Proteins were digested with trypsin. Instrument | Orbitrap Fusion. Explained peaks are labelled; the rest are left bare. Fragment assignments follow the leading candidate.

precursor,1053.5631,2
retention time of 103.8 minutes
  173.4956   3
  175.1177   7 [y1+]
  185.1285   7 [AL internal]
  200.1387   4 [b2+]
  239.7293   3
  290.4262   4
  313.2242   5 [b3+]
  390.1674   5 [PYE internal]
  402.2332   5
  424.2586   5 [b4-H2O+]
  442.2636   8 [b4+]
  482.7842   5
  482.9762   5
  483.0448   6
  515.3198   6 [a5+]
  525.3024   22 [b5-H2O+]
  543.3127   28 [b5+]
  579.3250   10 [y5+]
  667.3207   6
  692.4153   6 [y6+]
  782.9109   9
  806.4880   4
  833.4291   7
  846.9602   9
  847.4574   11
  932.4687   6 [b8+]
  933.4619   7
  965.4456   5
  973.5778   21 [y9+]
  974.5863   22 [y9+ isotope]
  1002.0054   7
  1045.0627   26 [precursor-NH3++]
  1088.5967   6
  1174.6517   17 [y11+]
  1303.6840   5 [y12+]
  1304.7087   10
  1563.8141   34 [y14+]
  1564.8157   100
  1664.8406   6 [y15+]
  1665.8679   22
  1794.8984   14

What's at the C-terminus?
Arginine, R.

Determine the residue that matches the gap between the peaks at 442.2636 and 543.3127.
The peaks are 101.0491 apart, matching threonine (T) with residue mass 101.0477.

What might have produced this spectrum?
  KALETPYESNPALLYAAVR - 99%

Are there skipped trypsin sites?
Yes; the enzyme missed 1, after K1.

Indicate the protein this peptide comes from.
Glucose-6-phosphate isomerase (pgi, A0ABV2FXC2, Enterocloster citroniae), residues 240 to 258 (shared; other genes: 1).